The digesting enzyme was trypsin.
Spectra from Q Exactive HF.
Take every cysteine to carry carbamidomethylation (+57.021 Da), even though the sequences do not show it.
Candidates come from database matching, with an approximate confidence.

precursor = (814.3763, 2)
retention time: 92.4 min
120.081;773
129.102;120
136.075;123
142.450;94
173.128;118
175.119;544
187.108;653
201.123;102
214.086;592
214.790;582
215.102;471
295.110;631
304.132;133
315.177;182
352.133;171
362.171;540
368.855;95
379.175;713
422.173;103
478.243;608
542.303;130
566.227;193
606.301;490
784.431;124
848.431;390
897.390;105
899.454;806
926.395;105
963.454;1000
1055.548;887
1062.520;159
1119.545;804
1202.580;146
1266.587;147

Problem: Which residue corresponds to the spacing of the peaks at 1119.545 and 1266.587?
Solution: That is a gap of 147.042, so it matches methionine (M) with oxidation (residue mass 147.035).

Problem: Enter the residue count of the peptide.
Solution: The peptide has 14 residues.

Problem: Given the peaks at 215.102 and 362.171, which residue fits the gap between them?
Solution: Difference 147.069, in line with phenylalanine (F) (residue mass 147.068).

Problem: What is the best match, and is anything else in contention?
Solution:
* DVFM(ox)GVDELQVGM(ox)R (0.99)

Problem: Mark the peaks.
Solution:
Imm-F: 120.081
y1: 175.119
a2: 187.108
b2: 215.102
FM(ox) internal: 295.110
M(ox)GV internal: 304.132
y3-CH4SO: 315.177
FM(ox)G internal: 352.133
b3: 362.171
y3: 379.175
y4: 478.243
y5-CH4SO: 542.303
b5: 566.227
y5: 606.301
y7-CH4SO: 784.431
y7: 848.431
y8-CH4SO: 899.454
y8: 963.454
y10-CH4SO: 1055.548
y9: 1062.520
y10: 1119.545
y11-CH4SO: 1202.580
y11: 1266.587

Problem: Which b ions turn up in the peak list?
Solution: b2, b3 and b5.

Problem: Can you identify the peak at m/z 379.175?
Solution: It is y3 at m/z 379.175: the last 3 residues (GMR), charge 1+.

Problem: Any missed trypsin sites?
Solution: Zero missed sites.